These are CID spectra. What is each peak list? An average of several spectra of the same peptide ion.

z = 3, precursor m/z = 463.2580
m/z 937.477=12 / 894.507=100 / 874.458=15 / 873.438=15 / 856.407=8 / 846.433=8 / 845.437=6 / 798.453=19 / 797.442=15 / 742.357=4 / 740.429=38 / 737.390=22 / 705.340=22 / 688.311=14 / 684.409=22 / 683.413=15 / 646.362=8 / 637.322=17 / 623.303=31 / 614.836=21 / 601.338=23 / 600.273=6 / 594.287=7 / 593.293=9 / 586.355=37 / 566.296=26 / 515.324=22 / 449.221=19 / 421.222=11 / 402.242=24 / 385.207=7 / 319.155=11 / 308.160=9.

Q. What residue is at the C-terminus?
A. Arginine, symbol R.

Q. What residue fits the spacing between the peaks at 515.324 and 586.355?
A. The interval measures 71.031 and matches alanine (A), residue mass 71.037.

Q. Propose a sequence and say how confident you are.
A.
#1 WAVHPGGPAILNR: near certain

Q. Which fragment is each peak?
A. 402.242 = y3 | 515.324 = y4 | 586.355 = y5 | 683.413 = y6 | 740.429 = y7 | 894.507 = y9 | 601.338 = y12^2+ | 705.340 = b7

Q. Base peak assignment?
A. The ion observed at m/z 894.507 is y9. It represents the last 9 residues (PGGPAILNR), charge 1+.